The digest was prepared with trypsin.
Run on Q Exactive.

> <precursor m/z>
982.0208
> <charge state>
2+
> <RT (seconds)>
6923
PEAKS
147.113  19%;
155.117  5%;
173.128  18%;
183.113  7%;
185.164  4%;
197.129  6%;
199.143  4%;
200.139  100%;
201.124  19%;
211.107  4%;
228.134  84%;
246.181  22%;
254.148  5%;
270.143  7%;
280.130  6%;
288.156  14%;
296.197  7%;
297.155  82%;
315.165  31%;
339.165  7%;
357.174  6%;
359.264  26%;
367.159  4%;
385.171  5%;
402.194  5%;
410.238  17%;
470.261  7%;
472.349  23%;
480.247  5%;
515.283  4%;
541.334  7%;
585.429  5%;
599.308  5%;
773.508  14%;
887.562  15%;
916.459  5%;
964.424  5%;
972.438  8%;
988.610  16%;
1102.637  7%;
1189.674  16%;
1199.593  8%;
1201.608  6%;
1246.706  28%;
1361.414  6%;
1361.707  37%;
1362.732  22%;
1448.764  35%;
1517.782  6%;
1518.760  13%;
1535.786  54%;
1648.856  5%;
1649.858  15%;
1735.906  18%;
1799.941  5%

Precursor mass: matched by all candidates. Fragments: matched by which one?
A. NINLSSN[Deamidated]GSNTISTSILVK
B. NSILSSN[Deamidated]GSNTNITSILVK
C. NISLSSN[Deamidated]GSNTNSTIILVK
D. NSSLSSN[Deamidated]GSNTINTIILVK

The answer is C. Looking at matched b and y ions, we get 6 for A, 16 for B, 19 for C and 6 for D.

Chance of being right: 98%
Marked peaks: 147.113 (y1+), 173.128 (int(IS-CO)), 183.113 (int(IS-H2O)), 200.139 (a2+), 201.124 (int(IS)), 211.107 (b2-NH3+), 228.134 (b2+), 246.181 (y2+), 270.143 (int(SLS-H2O)), 288.156 (int(SLS)), 297.155 (b3-H2O+), 315.165 (b3+), 359.264 (y3+), 410.238 (b4-H2O+), 472.349 (y4+), 515.283 (b5+), 585.429 (y5+), 773.508 (y7+), 887.562 (y8+), 988.610 (y9+), 1102.637 (y10+), 1189.674 (y11+), 1246.706 (y12+), 1361.707 (y13+), 1448.764 (y14+), 1517.782 (y15-H2O+), 1518.760 (y15-NH3+), 1535.786 (y15+), 1648.856 (y16+), 1735.906 (y17+)